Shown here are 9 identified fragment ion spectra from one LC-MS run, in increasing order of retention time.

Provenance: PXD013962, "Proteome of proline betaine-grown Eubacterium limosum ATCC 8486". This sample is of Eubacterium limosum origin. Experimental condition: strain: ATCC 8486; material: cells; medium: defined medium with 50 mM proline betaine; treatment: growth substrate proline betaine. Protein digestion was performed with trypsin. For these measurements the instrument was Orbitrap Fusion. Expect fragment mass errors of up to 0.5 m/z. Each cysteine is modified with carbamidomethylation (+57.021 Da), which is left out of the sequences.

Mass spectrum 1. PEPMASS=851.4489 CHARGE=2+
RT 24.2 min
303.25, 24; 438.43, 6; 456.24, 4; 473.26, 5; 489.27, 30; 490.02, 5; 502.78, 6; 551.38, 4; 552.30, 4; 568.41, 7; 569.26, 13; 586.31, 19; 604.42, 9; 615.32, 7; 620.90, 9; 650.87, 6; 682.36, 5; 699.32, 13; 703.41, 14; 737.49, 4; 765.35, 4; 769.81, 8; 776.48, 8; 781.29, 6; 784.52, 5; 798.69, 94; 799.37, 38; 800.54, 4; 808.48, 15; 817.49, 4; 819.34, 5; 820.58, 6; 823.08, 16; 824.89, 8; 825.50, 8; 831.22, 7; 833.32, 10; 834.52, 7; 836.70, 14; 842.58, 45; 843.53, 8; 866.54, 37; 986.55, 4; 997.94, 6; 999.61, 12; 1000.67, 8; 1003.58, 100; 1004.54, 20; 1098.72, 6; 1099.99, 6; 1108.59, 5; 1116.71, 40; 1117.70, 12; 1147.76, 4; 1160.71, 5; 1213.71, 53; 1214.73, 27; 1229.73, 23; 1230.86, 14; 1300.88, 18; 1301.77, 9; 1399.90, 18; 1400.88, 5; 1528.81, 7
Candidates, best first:
- SSNIALIHYVDGEKR [99%]
Formula: C74H120N22O24; Protein match: Large ribosomal subunit protein uL2 (rplB, A0AAC9W2M6); Protein's organism: Eubacterium limosum
Identified fragments:
303.25, 24 [y2]; 438.43, 6 [n/a]; 456.24, 4 [b5-NH3]; 473.26, 5 [b5]; 489.27, 30 [y4]; 490.02, 5 [n/a]; 502.78, 6 [n/a]; 551.38, 4 [n/a]; 552.30, 4 [n/a]; 568.41, 7 [b6-H2O]; 569.26, 13 [b6-NH3]; 586.31, 19 [b6]; 604.42, 9 [y5]; 615.32, 7 [y10^2+]; 620.90, 9 [n/a]; 650.87, 6 [y11^2+]; 682.36, 5 [b7-NH3]; 699.32, 13 [n/a]; 703.41, 14 [y6]; 737.49, 4 [n/a]; 765.35, 4 [n/a]; 769.81, 8 [n/a]; 776.48, 8 [n/a]; 781.29, 6 [n/a]; 784.52, 5 [n/a]; 798.69, 94 [n/a]; 799.37, 38 [n/a]; 800.54, 4 [n/a]; 808.48, 15 [n/a]; 817.49, 4 [n/a]; 819.34, 5 [n/a]; 820.58, 6 [n/a]; 823.08, 16 [n/a]; 824.89, 8 [n/a]; 825.50, 8 [n/a]; 831.22, 7 [n/a]; 833.32, 10 [n/a]; 834.52, 7 [n/a]; 836.70, 14 [n/a]; 842.58, 45 [precursor-H2O^2+]; 843.53, 8 [n/a]; 866.54, 37 [y7]; 986.55, 4 [y8-NH3]; 997.94, 6 [n/a]; 999.61, 12 [b9]; 1000.67, 8 [b9 iso1]; 1003.58, 100 [y8]; 1004.54, 20 [y8 iso1]; 1098.72, 6 [b10]; 1099.99, 6 [n/a]; 1108.59, 5 [n/a]; 1116.71, 40 [y9]; 1117.70, 12 [y9 iso1]; 1147.76, 4 [n/a]; 1160.71, 5 [n/a]; 1213.71, 53 [b11]; 1214.73, 27 [b11 iso1]; 1229.73, 23 [y10]; 1230.86, 14 [y10 iso1]; 1300.88, 18 [y11]; 1301.77, 9 [y11 iso1]; 1399.90, 18 [b13]; 1400.88, 5 [b13 iso1]; 1528.81, 7 [n/a]

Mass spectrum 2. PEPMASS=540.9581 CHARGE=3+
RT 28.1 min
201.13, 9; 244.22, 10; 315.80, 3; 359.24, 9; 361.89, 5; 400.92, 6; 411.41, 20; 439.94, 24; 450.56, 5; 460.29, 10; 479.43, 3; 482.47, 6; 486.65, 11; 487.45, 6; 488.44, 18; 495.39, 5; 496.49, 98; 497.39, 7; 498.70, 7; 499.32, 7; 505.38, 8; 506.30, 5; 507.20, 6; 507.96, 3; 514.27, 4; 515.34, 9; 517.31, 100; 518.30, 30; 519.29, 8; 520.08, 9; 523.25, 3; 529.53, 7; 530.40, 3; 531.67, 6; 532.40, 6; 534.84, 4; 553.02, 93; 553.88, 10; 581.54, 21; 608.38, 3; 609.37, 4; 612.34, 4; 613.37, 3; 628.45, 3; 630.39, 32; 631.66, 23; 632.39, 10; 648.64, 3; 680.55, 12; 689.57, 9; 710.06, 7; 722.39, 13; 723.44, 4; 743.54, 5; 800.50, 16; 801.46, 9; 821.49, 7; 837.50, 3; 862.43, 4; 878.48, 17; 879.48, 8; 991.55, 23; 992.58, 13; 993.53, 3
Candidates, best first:
- HLDEINVGILGTDPK [99%]
Formula: C71H117N19O24; Protein match: Carbamoyl phosphate synthase large chain (carB, A0ABT5UR16); Protein's organism: Eubacterium limosum
Identified fragments:
201.13, 9 [n/a]; 244.22, 10 [y2]; 315.80, 3 [y6^2+]; 359.24, 9 [y3]; 361.89, 5 [n/a]; 400.92, 6 [y8^2+]; 411.41, 20 [b7^2+]; 439.94, 24 [b8^2+]; 450.56, 5 [n/a]; 460.29, 10 [y4]; 479.43, 3 [n/a]; 482.47, 6 [n/a]; 486.65, 11 [n/a]; 487.45, 6 [n/a]; 488.44, 18 [n/a]; 495.39, 5 [b4]; 496.49, 98 [b9^2+]; 497.39, 7 [n/a]; 498.70, 7 [n/a]; 499.32, 7 [y5-H2O]; 505.38, 8 [n/a]; 506.30, 5 [n/a]; 507.20, 6 [n/a]; 507.96, 3 [n/a]; 514.27, 4 [n/a]; 515.34, 9 [n/a]; 517.31, 100 [y5]; 518.30, 30 [y5 iso1]; 519.29, 8 [n/a]; 520.08, 9 [n/a]; 523.25, 3 [n/a]; 529.53, 7 [n/a]; 530.40, 3 [n/a]; 531.67, 6 [n/a]; 532.40, 6 [n/a]; 534.84, 4 [n/a]; 553.02, 93 [b10^2+]; 553.88, 10 [n/a]; 581.54, 21 [b11^2+]; 608.38, 3 [b5]; 609.37, 4 [n/a]; 612.34, 4 [y6-H2O]; 613.37, 3 [n/a]; 628.45, 3 [y12^2+]; 630.39, 32 [y6]; 631.66, 23 [n/a]; 632.39, 10 [n/a]; 648.64, 3 [n/a]; 680.55, 12 [b13-H2O^2+]; 689.57, 9 [b13^2+]; 710.06, 7 [n/a]; 722.39, 13 [b6]; 723.44, 4 [b6 iso1]; 743.54, 5 [y7]; 800.50, 16 [y8]; 801.46, 9 [y8 iso1]; 821.49, 7 [b7]; 837.50, 3 [n/a]; 862.43, 4 [n/a]; 878.48, 17 [b8]; 879.48, 8 [b8 iso1]; 991.55, 23 [b9]; 992.58, 13 [b9 iso1]; 993.53, 3 [n/a]

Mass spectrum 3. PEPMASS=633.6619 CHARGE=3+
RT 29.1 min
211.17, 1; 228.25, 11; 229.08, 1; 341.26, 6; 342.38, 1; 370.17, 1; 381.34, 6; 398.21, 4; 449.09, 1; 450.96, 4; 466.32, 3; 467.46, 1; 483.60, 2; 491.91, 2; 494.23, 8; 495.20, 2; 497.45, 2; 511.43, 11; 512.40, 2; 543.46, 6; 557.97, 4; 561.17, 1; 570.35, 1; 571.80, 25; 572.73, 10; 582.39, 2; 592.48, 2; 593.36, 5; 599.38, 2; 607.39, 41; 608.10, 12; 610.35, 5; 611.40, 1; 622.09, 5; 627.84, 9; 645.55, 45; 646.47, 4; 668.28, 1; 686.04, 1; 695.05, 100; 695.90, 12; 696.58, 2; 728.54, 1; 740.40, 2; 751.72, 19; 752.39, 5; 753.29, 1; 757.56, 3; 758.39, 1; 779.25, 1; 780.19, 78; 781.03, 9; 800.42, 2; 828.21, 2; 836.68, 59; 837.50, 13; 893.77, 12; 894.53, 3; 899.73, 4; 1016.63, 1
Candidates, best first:
- INLGIVFGGQSGEHEVSR [99%]
Formula: C82H131N25O27; Protein match: D-alanine--D-alanine ligase (ddl, A0A6N2Z8H5); Protein's organism: Eubacterium limosum
Identified fragments:
211.17, 1 [n/a]; 228.25, 11 [b2]; 229.08, 1 [n/a]; 341.26, 6 [b3]; 342.38, 1 [n/a]; 370.17, 1 [n/a]; 381.34, 6 [b4-NH3]; 398.21, 4 [b4]; 449.09, 1 [n/a]; 450.96, 4 [y8^2+]; 466.32, 3 [n/a]; 467.46, 1 [n/a]; 483.60, 2 [n/a]; 491.91, 2 [n/a]; 494.23, 8 [b5-NH3]; 495.20, 2 [b5-NH3 iso1]; 497.45, 2 [n/a]; 511.43, 11 [b5]; 512.40, 2 [b5 iso1]; 543.46, 6 [y10^2+]; 557.97, 4 [n/a]; 561.17, 1 [n/a]; 570.35, 1 [n/a]; 571.80, 25 [y11^2+]; 572.73, 10 [n/a]; 582.39, 2 [n/a]; 592.48, 2 [n/a]; 593.36, 5 [b6-NH3]; 599.38, 2 [n/a]; 607.39, 41 [n/a]; 608.10, 12 [n/a]; 610.35, 5 [n/a]; 611.40, 1 [n/a]; 622.09, 5 [n/a]; 627.84, 9 [n/a]; 645.55, 45 [y12^2+]; 646.47, 4 [n/a]; 668.28, 1 [n/a]; 686.04, 1 [n/a]; 695.05, 100 [y13^2+]; 695.90, 12 [n/a]; 696.58, 2 [b14-H2O^2+]; 728.54, 1 [n/a]; 740.40, 2 [b7-NH3]; 751.72, 19 [y14^2+]; 752.39, 5 [n/a]; 753.29, 1 [n/a]; 757.56, 3 [b7]; 758.39, 1 [b7 iso1]; 779.25, 1 [n/a]; 780.19, 78 [y15^2+]; 781.03, 9 [n/a]; 800.42, 2 [n/a]; 828.21, 2 [n/a]; 836.68, 59 [y16^2+]; 837.50, 13 [n/a]; 893.77, 12 [y17^2+]; 894.53, 3 [n/a]; 899.73, 4 [n/a]; 1016.63, 1 [n/a]

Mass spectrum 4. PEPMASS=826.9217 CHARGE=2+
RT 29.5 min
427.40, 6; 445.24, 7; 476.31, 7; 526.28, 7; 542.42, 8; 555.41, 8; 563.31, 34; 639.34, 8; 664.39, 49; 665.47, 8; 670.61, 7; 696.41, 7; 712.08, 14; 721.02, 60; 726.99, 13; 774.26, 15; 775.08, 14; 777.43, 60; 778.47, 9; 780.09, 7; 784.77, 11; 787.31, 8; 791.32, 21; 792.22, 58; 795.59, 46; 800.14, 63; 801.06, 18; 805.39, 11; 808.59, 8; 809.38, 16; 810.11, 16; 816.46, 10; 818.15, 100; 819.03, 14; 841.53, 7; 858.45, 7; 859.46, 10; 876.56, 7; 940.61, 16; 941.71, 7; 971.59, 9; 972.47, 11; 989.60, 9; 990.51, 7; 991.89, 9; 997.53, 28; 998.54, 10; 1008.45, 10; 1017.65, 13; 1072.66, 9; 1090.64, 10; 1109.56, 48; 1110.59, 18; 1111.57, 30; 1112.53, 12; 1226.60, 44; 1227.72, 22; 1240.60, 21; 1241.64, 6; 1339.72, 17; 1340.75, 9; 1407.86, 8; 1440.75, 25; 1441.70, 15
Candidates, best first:
- VLTLDNGYLTSDDVK [99%]
Formula: C72H117N17O27; Protein match: Cell division ATP-binding protein FtsE (ftsE, A0AAC9QW66); Protein's organism: Eubacterium limosum
Identified fragments:
427.40, 6 [b4]; 445.24, 7 [n/a]; 476.31, 7 [y4]; 526.28, 7 [n/a]; 542.42, 8 [b5]; 555.41, 8 [n/a]; 563.31, 34 [y5]; 639.34, 8 [b6-NH3]; 664.39, 49 [y6]; 665.47, 8 [y6 iso1]; 670.61, 7 [y12^2+]; 696.41, 7 [b7-NH3]; 712.08, 14 [y13-H2O^2+]; 721.02, 60 [y13^2+]; 726.99, 13 [n/a]; 774.26, 15 [n/a]; 775.08, 14 [n/a]; 777.43, 60 [y7]; 778.47, 9 [y7 iso1]; 780.09, 7 [n/a]; 784.77, 11 [n/a]; 787.31, 8 [n/a]; 791.32, 21 [n/a]; 792.22, 58 [n/a]; 795.59, 46 [n/a]; 800.14, 63 [n/a]; 801.06, 18 [n/a]; 805.39, 11 [n/a]; 808.59, 8 [n/a]; 809.38, 16 [n/a]; 810.11, 16 [n/a]; 816.46, 10 [n/a]; 818.15, 100 [precursor-H2O^2+]; 819.03, 14 [n/a]; 841.53, 7 [n/a]; 858.45, 7 [b8-H2O]; 859.46, 10 [b8-NH3]; 876.56, 7 [b8]; 940.61, 16 [y8]; 941.71, 7 [y8 iso1]; 971.59, 9 [b9-H2O]; 972.47, 11 [b9-NH3]; 989.60, 9 [b9]; 990.51, 7 [b9 iso1]; 991.89, 9 [n/a]; 997.53, 28 [y9]; 998.54, 10 [y9 iso1]; 1008.45, 10 [n/a]; 1017.65, 13 [n/a]; 1072.66, 9 [b10-H2O]; 1090.64, 10 [b10]; 1109.56, 48 [n/a]; 1110.59, 18 [n/a]; 1111.57, 30 [y10]; 1112.53, 12 [y10 iso1]; 1226.60, 44 [y11]; 1227.72, 22 [y11 iso1]; 1240.60, 21 [n/a]; 1241.64, 6 [n/a]; 1339.72, 17 [y12]; 1340.75, 9 [y12 iso1]; 1407.86, 8 [n/a]; 1440.75, 25 [y13]; 1441.70, 15 [y13 iso1]

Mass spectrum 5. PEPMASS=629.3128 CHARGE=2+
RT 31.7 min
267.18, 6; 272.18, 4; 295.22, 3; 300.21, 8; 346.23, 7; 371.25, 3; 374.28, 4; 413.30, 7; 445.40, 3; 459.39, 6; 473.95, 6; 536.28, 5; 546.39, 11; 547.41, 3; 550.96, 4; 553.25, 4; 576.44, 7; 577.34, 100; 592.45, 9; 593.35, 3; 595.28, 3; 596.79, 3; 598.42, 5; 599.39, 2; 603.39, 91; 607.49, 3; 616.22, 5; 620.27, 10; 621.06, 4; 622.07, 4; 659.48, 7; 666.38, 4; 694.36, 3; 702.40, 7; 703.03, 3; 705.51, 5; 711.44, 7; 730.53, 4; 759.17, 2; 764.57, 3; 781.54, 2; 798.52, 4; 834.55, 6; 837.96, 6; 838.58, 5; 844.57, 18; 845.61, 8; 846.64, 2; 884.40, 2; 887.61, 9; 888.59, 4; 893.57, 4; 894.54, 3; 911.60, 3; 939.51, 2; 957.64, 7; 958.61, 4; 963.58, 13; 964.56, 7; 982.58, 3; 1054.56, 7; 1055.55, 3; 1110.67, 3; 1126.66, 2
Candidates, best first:
- MYEEIFAGIGK [90%]
Formula: C58H88N12O17S; Protein match: GTP cyclohydrolase 1 (folE, A0AAC9QUA1); Protein's organism: Eubacterium limosum
Identified fragments:
267.18, 6 [a2]; 272.18, 4 [n/a]; 295.22, 3 [b2]; 300.21, 8 [y3-NH3]; 346.23, 7 [n/a]; 371.25, 3 [n/a]; 374.28, 4 [y4]; 413.30, 7 [n/a]; 445.40, 3 [y5]; 459.39, 6 [n/a]; 473.95, 6 [n/a]; 536.28, 5 [n/a]; 546.39, 11 [n/a]; 547.41, 3 [n/a]; 550.96, 4 [n/a]; 553.25, 4 [b4]; 576.44, 7 [n/a]; 577.34, 100 [n/a]; 592.45, 9 [y6]; 593.35, 3 [y6 iso1]; 595.28, 3 [n/a]; 596.79, 3 [n/a]; 598.42, 5 [n/a]; 599.39, 2 [n/a]; 603.39, 91 [n/a]; 607.49, 3 [n/a]; 616.22, 5 [n/a]; 620.27, 10 [precursor-H2O^2+]; 621.06, 4 [n/a]; 622.07, 4 [n/a]; 659.48, 7 [n/a]; 666.38, 4 [b5]; 694.36, 3 [n/a]; 702.40, 7 [n/a]; 703.03, 3 [n/a]; 705.51, 5 [y7]; 711.44, 7 [n/a]; 730.53, 4 [n/a]; 759.17, 2 [n/a]; 764.57, 3 [n/a]; 781.54, 2 [n/a]; 798.52, 4 [n/a]; 834.55, 6 [y8]; 837.96, 6 [n/a]; 838.58, 5 [n/a]; 844.57, 18 [n/a]; 845.61, 8 [n/a]; 846.64, 2 [n/a]; 884.40, 2 [b7]; 887.61, 9 [n/a]; 888.59, 4 [n/a]; 893.57, 4 [n/a]; 894.54, 3 [n/a]; 911.60, 3 [n/a]; 939.51, 2 [n/a]; 957.64, 7 [n/a]; 958.61, 4 [n/a]; 963.58, 13 [y9]; 964.56, 7 [y9 iso1]; 982.58, 3 [n/a]; 1054.56, 7 [b9]; 1055.55, 3 [b9 iso1]; 1110.67, 3 [n/a]; 1126.66, 2 [y10]

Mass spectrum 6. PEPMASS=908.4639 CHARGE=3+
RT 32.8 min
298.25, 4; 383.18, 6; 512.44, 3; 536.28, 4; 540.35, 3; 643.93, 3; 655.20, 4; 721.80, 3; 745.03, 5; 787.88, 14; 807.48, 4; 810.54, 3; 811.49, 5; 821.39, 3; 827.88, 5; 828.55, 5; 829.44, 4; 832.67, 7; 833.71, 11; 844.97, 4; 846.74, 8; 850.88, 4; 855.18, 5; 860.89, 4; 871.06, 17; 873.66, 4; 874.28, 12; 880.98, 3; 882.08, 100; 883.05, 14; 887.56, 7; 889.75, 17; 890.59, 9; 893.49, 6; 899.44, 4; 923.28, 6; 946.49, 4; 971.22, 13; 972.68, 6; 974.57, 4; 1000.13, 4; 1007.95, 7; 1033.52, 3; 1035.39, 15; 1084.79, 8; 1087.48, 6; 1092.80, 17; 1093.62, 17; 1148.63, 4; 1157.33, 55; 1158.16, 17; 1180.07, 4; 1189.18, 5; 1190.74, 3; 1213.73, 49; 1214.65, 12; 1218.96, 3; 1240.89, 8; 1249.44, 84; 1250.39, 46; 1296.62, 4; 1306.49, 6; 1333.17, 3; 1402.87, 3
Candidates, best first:
- ILALEDQYSAMSDEELKNQTALLK [99%]
Formula: C118H195N29O42S; Protein match: Protein translocase subunit SecA (secA, A0ABT5UN56); Protein's organism: Eubacterium limosum
Identified fragments:
298.25, 4 [n/a]; 383.18, 6 [n/a]; 512.44, 3 [n/a]; 536.28, 4 [n/a]; 540.35, 3 [n/a]; 643.93, 3 [n/a]; 655.20, 4 [n/a]; 721.80, 3 [n/a]; 745.03, 5 [n/a]; 787.88, 14 [y7]; 807.48, 4 [n/a]; 810.54, 3 [n/a]; 811.49, 5 [n/a]; 821.39, 3 [n/a]; 827.88, 5 [n/a]; 828.55, 5 [n/a]; 829.44, 4 [n/a]; 832.67, 7 [n/a]; 833.71, 11 [n/a]; 844.97, 4 [n/a]; 846.74, 8 [n/a]; 850.88, 4 [n/a]; 855.18, 5 [n/a]; 860.89, 4 [n/a]; 871.06, 17 [y23^3+]; 873.66, 4 [n/a]; 874.28, 12 [n/a]; 880.98, 3 [n/a]; 882.08, 100 [n/a]; 883.05, 14 [n/a]; 887.56, 7 [n/a]; 889.75, 17 [y16^2+]; 890.59, 9 [n/a]; 893.49, 6 [n/a]; 899.44, 4 [n/a]; 923.28, 6 [n/a]; 946.49, 4 [n/a]; 971.22, 13 [y17^2+]; 972.68, 6 [n/a]; 974.57, 4 [n/a]; 1000.13, 4 [n/a]; 1007.95, 7 [n/a]; 1033.52, 3 [n/a]; 1035.39, 15 [y18^2+]; 1084.79, 8 [n/a]; 1087.48, 6 [n/a]; 1092.80, 17 [y19^2+]; 1093.62, 17 [n/a]; 1148.63, 4 [n/a]; 1157.33, 55 [y20^2+]; 1158.16, 17 [n/a]; 1180.07, 4 [n/a]; 1189.18, 5 [n/a]; 1190.74, 3 [n/a]; 1213.73, 49 [y21^2+]; 1214.65, 12 [n/a]; 1218.96, 3 [b11-NH3]; 1240.89, 8 [n/a]; 1249.44, 84 [y22^2+]; 1250.39, 46 [n/a]; 1296.62, 4 [n/a]; 1306.49, 6 [n/a]; 1333.17, 3 [n/a]; 1402.87, 3 [n/a]

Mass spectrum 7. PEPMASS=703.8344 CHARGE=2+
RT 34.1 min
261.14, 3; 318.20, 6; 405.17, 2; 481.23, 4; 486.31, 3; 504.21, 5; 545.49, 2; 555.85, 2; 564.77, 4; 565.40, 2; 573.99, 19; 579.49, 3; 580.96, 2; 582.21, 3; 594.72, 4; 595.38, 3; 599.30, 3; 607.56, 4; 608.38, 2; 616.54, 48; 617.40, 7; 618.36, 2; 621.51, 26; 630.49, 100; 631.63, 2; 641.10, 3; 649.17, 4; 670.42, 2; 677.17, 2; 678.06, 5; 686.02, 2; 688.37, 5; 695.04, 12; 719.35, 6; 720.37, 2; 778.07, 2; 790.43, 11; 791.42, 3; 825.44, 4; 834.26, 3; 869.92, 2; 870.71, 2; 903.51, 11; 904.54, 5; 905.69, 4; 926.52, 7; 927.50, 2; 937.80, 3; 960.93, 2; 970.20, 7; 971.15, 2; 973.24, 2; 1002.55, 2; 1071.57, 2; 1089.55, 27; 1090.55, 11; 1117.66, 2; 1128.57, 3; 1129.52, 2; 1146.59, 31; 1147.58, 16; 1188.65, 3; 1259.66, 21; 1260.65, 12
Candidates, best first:
- SMADVLAHTYGIE [99%]
Formula: C61H95N15O21S
Identified fragments:
261.14, 3 [y2]; 318.20, 6 [y3]; 405.17, 2 [b4]; 481.23, 4 [y4]; 486.31, 3 [b5-H2O]; 504.21, 5 [b5]; 545.49, 2 [n/a]; 555.85, 2 [n/a]; 564.77, 4 [n/a]; 565.40, 2 [n/a]; 573.99, 19 [b11^2+]; 579.49, 3 [n/a]; 580.96, 2 [n/a]; 582.21, 3 [y5]; 594.72, 4 [n/a]; 595.38, 3 [n/a]; 599.30, 3 [b6-H2O]; 607.56, 4 [n/a]; 608.38, 2 [n/a]; 616.54, 48 [n/a]; 617.40, 7 [b6]; 618.36, 2 [b6 iso1]; 621.51, 26 [b12-H2O^2+]; 630.49, 100 [b12^2+]; 631.63, 2 [n/a]; 641.10, 3 [n/a]; 649.17, 4 [n/a]; 670.42, 2 [b7-H2O]; 677.17, 2 [n/a]; 678.06, 5 [n/a]; 686.02, 2 [n/a]; 688.37, 5 [b7]; 695.04, 12 [precursor-H2O^2+]; 719.35, 6 [y6]; 720.37, 2 [y6 iso1]; 778.07, 2 [n/a]; 790.43, 11 [y7]; 791.42, 3 [y7 iso1]; 825.44, 4 [b8]; 834.26, 3 [n/a]; 869.92, 2 [n/a]; 870.71, 2 [n/a]; 903.51, 11 [y8]; 904.54, 5 [y8 iso1]; 905.69, 4 [n/a]; 926.52, 7 [b9]; 927.50, 2 [b9 iso1]; 937.80, 3 [n/a]; 960.93, 2 [n/a]; 970.20, 7 [n/a]; 971.15, 2 [n/a]; 973.24, 2 [n/a]; 1002.55, 2 [y9]; 1071.57, 2 [b10-H2O]; 1089.55, 27 [b10]; 1090.55, 11 [b10 iso1]; 1117.66, 2 [n/a]; 1128.57, 3 [b11-H2O]; 1129.52, 2 [n/a]; 1146.59, 31 [b11]; 1147.58, 16 [b11 iso1]; 1188.65, 3 [y11]; 1259.66, 21 [b12]; 1260.65, 12 [b12 iso1]

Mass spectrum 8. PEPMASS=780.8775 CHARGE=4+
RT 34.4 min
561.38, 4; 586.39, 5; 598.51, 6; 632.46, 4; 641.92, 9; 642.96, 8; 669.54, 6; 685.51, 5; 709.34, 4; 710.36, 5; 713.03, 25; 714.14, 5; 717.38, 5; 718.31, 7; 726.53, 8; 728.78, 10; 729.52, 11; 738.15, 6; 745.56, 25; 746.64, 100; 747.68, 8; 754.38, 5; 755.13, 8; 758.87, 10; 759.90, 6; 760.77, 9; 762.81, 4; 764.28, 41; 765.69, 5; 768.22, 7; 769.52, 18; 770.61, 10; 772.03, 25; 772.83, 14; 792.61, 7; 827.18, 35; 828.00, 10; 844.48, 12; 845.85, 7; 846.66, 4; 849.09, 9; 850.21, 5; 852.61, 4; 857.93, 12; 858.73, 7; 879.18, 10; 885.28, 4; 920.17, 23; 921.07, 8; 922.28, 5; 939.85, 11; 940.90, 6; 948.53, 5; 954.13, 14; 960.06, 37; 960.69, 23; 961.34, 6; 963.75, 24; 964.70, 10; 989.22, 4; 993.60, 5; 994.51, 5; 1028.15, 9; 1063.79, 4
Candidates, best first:
- NEGGEVKPALAESWDISDDGLTYTFHLR [99%]
Formula: C138H206N36O47
Identified fragments:
561.38, 4 [n/a]; 586.39, 5 [b6]; 598.51, 6 [n/a]; 632.46, 4 [n/a]; 641.92, 9 [b13^2+]; 642.96, 8 [n/a]; 669.54, 6 [n/a]; 685.51, 5 [n/a]; 709.34, 4 [n/a]; 710.36, 5 [n/a]; 713.03, 25 [y12^2+]; 714.14, 5 [n/a]; 717.38, 5 [n/a]; 718.31, 7 [n/a]; 726.53, 8 [n/a]; 728.78, 10 [n/a]; 729.52, 11 [n/a]; 738.15, 6 [n/a]; 745.56, 25 [n/a]; 746.64, 100 [n/a]; 747.68, 8 [n/a]; 754.38, 5 [n/a]; 755.13, 8 [n/a]; 758.87, 10 [n/a]; 759.90, 6 [n/a]; 760.77, 9 [n/a]; 762.81, 4 [n/a]; 764.28, 41 [n/a]; 765.69, 5 [n/a]; 768.22, 7 [n/a]; 769.52, 18 [y13^2+]; 770.61, 10 [n/a]; 772.03, 25 [n/a]; 772.83, 14 [n/a]; 792.61, 7 [n/a]; 827.18, 35 [y14^2+]; 828.00, 10 [n/a]; 844.48, 12 [n/a]; 845.85, 7 [n/a]; 846.66, 4 [n/a]; 849.09, 9 [b16^2+]; 850.21, 5 [n/a]; 852.61, 4 [n/a]; 857.93, 12 [n/a]; 858.73, 7 [n/a]; 879.18, 10 [n/a]; 885.28, 4 [n/a]; 920.17, 23 [y15^2+]; 921.07, 8 [n/a]; 922.28, 5 [n/a]; 939.85, 11 [n/a]; 940.90, 6 [n/a]; 948.53, 5 [n/a]; 954.13, 14 [n/a]; 960.06, 37 [y26^3+]; 960.69, 23 [n/a]; 961.34, 6 [n/a]; 963.75, 24 [y16^2+]; 964.70, 10 [n/a]; 989.22, 4 [n/a]; 993.60, 5 [n/a]; 994.51, 5 [n/a]; 1028.15, 9 [y17^2+]; 1063.79, 4 [n/a]

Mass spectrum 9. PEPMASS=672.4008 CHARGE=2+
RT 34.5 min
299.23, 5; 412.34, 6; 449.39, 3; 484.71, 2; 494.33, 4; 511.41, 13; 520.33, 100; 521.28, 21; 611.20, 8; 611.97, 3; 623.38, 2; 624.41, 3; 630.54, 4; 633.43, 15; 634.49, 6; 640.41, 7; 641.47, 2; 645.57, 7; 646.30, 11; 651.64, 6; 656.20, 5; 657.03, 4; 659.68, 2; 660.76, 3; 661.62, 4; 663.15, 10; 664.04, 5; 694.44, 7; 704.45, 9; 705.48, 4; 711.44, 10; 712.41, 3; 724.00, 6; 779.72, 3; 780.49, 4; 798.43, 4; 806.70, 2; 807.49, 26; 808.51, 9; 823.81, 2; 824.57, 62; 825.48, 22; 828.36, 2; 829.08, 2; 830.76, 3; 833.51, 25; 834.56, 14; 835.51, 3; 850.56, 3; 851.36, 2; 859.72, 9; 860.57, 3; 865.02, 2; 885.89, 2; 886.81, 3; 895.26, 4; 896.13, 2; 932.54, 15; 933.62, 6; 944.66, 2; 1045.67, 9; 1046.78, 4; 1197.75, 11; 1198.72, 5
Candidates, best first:
- ANILVEALPYIK [99%]
Formula: C64H106N14O17; Protein match: Acetylglutamate kinase (argB, A0AAC9W4K4); Protein's organism: Eubacterium limosum
Identified fragments:
299.23, 5 [b3]; 412.34, 6 [b4]; 449.39, 3 [n/a]; 484.71, 2 [n/a]; 494.33, 4 [b5-NH3]; 511.41, 13 [b5]; 520.33, 100 [y4]; 521.28, 21 [y4 iso1]; 611.20, 8 [n/a]; 611.97, 3 [n/a]; 623.38, 2 [b6-NH3]; 624.41, 3 [n/a]; 630.54, 4 [n/a]; 633.43, 15 [y5]; 634.49, 6 [y5 iso1]; 640.41, 7 [b6]; 641.47, 2 [b6 iso1]; 645.57, 7 [n/a]; 646.30, 11 [n/a]; 651.64, 6 [n/a]; 656.20, 5 [n/a]; 657.03, 4 [n/a]; 659.68, 2 [n/a]; 660.76, 3 [n/a]; 661.62, 4 [n/a]; 663.15, 10 [n/a]; 664.04, 5 [n/a]; 694.44, 7 [b7-NH3]; 704.45, 9 [y6]; 705.48, 4 [y6 iso1]; 711.44, 10 [b7]; 712.41, 3 [b7 iso1]; 724.00, 6 [n/a]; 779.72, 3 [n/a]; 780.49, 4 [n/a]; 798.43, 4 [n/a]; 806.70, 2 [n/a]; 807.49, 26 [b8-NH3]; 808.51, 9 [b8-NH3 iso1]; 823.81, 2 [n/a]; 824.57, 62 [b8]; 825.48, 22 [b8 iso1]; 828.36, 2 [n/a]; 829.08, 2 [n/a]; 830.76, 3 [n/a]; 833.51, 25 [y7]; 834.56, 14 [y7 iso1]; 835.51, 3 [n/a]; 850.56, 3 [n/a]; 851.36, 2 [n/a]; 859.72, 9 [n/a]; 860.57, 3 [n/a]; 865.02, 2 [n/a]; 885.89, 2 [n/a]; 886.81, 3 [n/a]; 895.26, 4 [n/a]; 896.13, 2 [n/a]; 932.54, 15 [y8]; 933.62, 6 [y8 iso1]; 944.66, 2 [n/a]; 1045.67, 9 [y9]; 1046.78, 4 [y9 iso1]; 1197.75, 11 [b11]; 1198.72, 5 [b11 iso1]